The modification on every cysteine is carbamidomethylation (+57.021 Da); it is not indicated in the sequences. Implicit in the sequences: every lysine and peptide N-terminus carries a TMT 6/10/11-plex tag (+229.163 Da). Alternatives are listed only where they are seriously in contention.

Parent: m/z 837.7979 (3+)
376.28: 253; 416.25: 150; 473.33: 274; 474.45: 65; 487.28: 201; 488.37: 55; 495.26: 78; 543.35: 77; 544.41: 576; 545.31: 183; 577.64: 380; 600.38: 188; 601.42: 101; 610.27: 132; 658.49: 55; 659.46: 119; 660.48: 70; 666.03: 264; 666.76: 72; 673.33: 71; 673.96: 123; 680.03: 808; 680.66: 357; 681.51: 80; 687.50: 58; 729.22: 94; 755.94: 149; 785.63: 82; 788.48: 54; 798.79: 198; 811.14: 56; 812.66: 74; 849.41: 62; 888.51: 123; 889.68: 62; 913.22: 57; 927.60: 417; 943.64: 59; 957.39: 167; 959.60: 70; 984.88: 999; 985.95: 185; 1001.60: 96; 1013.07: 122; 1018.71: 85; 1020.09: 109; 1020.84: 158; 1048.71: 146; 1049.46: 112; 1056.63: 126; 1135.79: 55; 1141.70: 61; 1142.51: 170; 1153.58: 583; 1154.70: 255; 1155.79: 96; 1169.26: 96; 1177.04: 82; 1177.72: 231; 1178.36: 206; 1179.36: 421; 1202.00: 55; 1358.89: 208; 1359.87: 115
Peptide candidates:
1. WALSEGQKPPAGGDDAPK | confident, 99%
Mods: only the fixed ones
Calculated monoisotopic mass: 2510.3738 Da
Precursor mass error: -0.8 ppm
Taxon: Pelagomonas calceolata
Measured neutral mass: 2510.372 Da
Residues the ladder does not order: E5-Q7, G12-D15
Peaks accounted for: 376.28 is y1; 473.33 is y2; 544.41 is y3; 888.51 is y7; 959.60 is y8; 1056.63 is y9; 1153.58 is y10; 577.64 is y10²⁺; 755.94 is y11²⁺; 913.22 is y14²⁺; 1013.07 is y16²⁺; 1048.71 is y17²⁺; 416.25 is b1; 487.28 is b2; 600.38 is b3; 687.50 is b4; 1001.60 is b7; 1358.89 is b8; 680.03 is b8²⁺; 812.66 is b11²⁺; 984.88 is b15²⁺; 1020.09 is b16²⁺; 811.14 is y12-H2O²⁺; 788.48 is a5; 659.46 is y4 or a4; 474.45 is y2 13C; 488.37 is b2 13C; 545.31 is y3 13C; 889.68 is y7 13C; 1154.70 is y10 13C; 1359.87 is b8 13C

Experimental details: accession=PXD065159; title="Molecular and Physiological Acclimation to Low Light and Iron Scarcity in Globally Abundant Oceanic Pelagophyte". Taxon: Pelagomonas calceolata. Sample details: strain: CCMP1756; material: cells; medium: Aquil synthetic seawater; mixed conditions: iron replete, deplete and resupply at high and low light, day and night, plus pooled reference; fraction: 3. Cleavage enzyme: trypsin. The mass spectrometer used was LTQ Orbitrap Velos, with CID as the fragmentation method. Fragments were measured at unit resolution, so match them within 0.5 m/z.